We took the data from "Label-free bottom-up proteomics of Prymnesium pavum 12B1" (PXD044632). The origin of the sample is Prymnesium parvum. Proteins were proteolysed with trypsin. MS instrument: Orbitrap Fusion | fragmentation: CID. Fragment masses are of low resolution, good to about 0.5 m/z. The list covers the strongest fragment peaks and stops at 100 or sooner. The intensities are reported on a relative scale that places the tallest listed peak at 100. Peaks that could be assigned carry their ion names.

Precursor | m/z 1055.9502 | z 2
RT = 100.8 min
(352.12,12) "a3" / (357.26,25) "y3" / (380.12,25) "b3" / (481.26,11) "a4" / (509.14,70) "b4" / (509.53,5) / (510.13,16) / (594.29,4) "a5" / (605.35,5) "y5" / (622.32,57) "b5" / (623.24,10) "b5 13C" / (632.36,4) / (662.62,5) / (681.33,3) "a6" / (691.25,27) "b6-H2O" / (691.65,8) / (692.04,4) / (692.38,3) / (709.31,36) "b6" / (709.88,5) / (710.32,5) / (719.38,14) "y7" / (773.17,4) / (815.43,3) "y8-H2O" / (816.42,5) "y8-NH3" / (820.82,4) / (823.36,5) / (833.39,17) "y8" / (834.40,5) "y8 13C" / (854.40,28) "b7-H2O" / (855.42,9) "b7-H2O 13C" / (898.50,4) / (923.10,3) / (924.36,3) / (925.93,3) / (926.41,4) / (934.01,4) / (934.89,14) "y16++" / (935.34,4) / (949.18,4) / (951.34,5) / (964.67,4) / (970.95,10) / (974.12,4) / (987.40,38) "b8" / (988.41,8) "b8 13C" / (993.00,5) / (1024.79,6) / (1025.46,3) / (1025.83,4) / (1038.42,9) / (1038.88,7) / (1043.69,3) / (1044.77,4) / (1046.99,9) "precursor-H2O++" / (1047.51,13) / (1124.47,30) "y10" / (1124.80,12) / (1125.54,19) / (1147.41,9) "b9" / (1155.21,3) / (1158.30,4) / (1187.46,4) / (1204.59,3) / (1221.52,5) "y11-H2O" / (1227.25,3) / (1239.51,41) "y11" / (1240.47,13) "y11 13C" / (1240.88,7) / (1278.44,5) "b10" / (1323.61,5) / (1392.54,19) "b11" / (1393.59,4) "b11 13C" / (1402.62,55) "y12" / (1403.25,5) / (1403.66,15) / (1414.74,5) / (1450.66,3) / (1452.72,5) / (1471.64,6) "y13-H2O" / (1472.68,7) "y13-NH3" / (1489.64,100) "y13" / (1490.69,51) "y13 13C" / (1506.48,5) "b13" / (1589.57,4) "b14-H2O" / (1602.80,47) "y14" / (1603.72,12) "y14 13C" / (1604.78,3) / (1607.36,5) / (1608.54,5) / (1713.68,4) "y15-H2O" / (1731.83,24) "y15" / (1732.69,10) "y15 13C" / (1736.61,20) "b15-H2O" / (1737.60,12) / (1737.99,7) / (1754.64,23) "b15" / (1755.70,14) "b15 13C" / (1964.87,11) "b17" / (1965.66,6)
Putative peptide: C(+39.99)VHELSYDC(+57.02)MNGGTFPLK (75%)
Precursor neutral mass: 2109.886 Da